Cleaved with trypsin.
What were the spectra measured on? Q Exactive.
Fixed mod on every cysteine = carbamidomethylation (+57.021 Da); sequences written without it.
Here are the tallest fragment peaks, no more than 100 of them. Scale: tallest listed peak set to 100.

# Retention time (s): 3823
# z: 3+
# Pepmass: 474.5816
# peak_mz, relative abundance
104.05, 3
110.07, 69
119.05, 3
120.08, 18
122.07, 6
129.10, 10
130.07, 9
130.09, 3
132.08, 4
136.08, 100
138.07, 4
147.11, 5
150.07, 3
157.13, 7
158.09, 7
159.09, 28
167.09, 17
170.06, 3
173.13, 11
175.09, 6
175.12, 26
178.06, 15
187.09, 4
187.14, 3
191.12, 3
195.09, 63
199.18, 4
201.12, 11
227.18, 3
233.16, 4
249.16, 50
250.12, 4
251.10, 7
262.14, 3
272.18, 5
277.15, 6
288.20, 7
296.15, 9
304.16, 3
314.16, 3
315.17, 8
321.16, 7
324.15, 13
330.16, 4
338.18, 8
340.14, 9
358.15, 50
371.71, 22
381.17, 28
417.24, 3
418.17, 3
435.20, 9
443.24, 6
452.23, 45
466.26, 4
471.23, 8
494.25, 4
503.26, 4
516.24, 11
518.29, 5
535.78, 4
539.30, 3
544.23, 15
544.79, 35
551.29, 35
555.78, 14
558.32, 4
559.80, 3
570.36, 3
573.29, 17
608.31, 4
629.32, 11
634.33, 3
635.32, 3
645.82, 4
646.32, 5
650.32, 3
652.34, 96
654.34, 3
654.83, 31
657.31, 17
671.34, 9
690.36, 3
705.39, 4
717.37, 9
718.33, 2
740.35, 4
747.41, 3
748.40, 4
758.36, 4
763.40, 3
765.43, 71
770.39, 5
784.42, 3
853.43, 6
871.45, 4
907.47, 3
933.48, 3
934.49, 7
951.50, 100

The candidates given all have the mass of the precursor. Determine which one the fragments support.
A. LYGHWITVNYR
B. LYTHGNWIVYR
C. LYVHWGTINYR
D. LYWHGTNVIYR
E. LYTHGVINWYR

The peptide is LYGHWITVNYR (A).

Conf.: high, 99%
Identified fragments:
m/z 175.12: y1
m/z 338.18: y2
m/z 452.23: y3
m/z 551.29: y4
m/z 652.34: y5
m/z 765.43: y6
m/z 951.50: y7
m/z 544.79: y8 2+
m/z 573.29: y9 2+
m/z 654.83: y10 2+
m/z 277.15: b2
m/z 471.23: b4
m/z 657.31: b5
m/z 770.39: b6
m/z 871.45: b7
m/z 158.09: y1-NH3
m/z 321.16: y2-NH3
m/z 435.20: y3-NH3
m/z 634.33: y5-H2O
m/z 635.32: y5-NH3
m/z 748.40: y6-NH3
m/z 933.48: y7-H2O
m/z 535.78: y8-H2O 2+
m/z 645.82: y10-H2O 2+
m/z 853.43: b7-H2O
m/z 249.16: a2
m/z 443.24: a4
m/z 629.32: a5
m/z 167.09: int GH-CO
m/z 173.13: int TV-CO
m/z 195.09: int GH
m/z 201.12: int TV
m/z 296.15: int HW-CO
m/z 315.17: int TVN
m/z 324.15: int HW
m/z 358.15: int YGH
m/z 381.17: int GHW
m/z 494.25: int GHWI
m/z 544.23: int YGHW
m/z 110.07: imm. H
m/z 136.08: imm. Y
m/z 159.09: imm. W
m/z 646.32: y10-H2O 2+ M+1